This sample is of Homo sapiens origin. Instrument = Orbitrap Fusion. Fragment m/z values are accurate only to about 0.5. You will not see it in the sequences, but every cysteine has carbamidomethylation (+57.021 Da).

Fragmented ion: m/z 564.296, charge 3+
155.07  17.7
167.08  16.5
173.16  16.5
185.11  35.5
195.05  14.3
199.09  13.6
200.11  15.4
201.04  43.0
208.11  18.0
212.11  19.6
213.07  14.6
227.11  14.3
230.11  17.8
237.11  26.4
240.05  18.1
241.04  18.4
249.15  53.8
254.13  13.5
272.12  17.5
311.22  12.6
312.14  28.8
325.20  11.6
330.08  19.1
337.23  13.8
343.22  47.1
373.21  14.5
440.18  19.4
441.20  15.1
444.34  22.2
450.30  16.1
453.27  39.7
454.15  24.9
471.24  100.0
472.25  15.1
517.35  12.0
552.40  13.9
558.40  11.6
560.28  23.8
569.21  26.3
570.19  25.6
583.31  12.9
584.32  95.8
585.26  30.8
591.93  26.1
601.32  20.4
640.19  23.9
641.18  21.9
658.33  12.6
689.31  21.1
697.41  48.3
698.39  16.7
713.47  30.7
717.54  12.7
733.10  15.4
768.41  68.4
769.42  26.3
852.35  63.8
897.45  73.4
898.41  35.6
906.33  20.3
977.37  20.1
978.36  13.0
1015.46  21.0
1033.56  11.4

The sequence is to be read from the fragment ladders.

The precursor is at m/z 564.296, its charge is 3+, and its neutral mass is 1689.866 Da.

Start at 19.018 (water plus a proton) and follow the y series from the C-terminus:
y 185.11: +166.09 = a stretch that the mass alone does not identify
y 272.12: +87.01 = S
y 343.22: +71.10 = A
y 471.24: +128.02 = K/Q
y 584.32: +113.08 = L/I
y 697.41: +113.09 = L/I
y 768.41: +71.00 = A
y 897.45: +129.04 = E
y 1033.56: +136.11 = a stretch that the mass alone does not identify
Delta (MH+ - last y): 657.31 = a stretch that the mass alone does not identify

Combined: {657.31}{136.11}EALL(K/Q)AS{166.09}. These steps give only the mass of each gap. I and L are not distinguished.

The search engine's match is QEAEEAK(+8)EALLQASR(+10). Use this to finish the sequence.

657.31 = QEAEEA (calculated 657.261)
136.11 = K(+8) (calculated 136.109)
166.09 = R(+10) (calculated 166.109)
Calculated mass 1689.865 Da; observed 1689.866 Da.

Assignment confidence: 99%
Identified fragments: [(185.11, "y1"), (272.12, "y2"), (343.22, "y3"), (471.24, "y4"), (584.32, "y5"), (697.41, "y6"), (768.41, "y7"), (897.45, "y8"), (1033.56, "y9"), (517.35, "y9²⁺"), (717.54, "y13²⁺"), (658.33, "b6"), (167.08, "y1-H2O"), (254.13, "y2-H2O"), (325.20, "y3-H2O"), (240.05, "b2-H2O"), (241.04, "b2-NH3"), (312.14, "b3-NH3"), (569.21, "b5-H2O"), (230.11, "a2"), (440.18, "b4-H2O or y8-H2O²⁺"), (453.27, "b8-H2O²⁺ or y4-H2O"), (558.40, "precursor-H2O³⁺"), (472.25, "y4 isotope"), (585.26, "y5 isotope"), (698.39, "y6 isotope"), (769.42, "y7 isotope"), (898.41, "y8 isotope")]